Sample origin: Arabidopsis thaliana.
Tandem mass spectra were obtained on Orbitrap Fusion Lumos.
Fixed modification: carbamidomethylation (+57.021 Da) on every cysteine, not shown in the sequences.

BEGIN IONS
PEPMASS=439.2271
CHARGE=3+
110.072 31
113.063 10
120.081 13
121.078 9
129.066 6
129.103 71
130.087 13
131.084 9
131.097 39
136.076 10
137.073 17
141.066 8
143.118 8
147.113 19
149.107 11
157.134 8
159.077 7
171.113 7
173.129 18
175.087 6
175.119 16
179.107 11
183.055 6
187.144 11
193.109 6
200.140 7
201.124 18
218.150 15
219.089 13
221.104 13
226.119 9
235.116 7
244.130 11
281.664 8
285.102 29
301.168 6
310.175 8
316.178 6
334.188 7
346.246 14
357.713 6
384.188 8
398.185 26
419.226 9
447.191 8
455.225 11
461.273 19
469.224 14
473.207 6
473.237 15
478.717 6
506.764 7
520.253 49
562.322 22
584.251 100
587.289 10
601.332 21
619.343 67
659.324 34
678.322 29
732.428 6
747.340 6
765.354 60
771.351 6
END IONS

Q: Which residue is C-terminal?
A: It is lysine (K).

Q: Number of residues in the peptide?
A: 12 residues in total.

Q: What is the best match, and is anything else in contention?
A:
* HM[+15.9949]LADLGTDKAK (0.99)

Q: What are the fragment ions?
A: 110.072 imm. H; 129.103 y1-H2O+; 130.087 y1-NH3+; 131.084 int. GT-CO; 141.066 int. GT-H2O; 143.118 int. LG-CO; 147.113 y1+; 159.077 int. GT; 171.113 int. LG; 200.140 y2-H2O+; 201.124 y2-NH3+; 218.150 y2+; 221.104 b2-CH4SO+; 235.116 b4++; 244.130 int. DK; 281.664 y5++; 285.102 b2+; 301.168 y6-H2O++; 310.175 y6++; 334.188 b3-CH4SO+; 346.246 y3+; 357.713 y7-H2O++; 398.185 b3+; 447.191 int. M[+15.9949]LAD; 461.273 y4+; 469.224 b4+; 520.253 b5-CH4SO+; 562.322 y5+; 584.251 b5+; 601.332 y6-H2O+; 619.343 y6+; 732.428 y7+

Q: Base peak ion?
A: You are looking at b5+ at m/z 584.251, which corresponds to the first 5 residues (HMLAD), charge 1+.

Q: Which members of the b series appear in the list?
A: b2, b3, b4 and b5.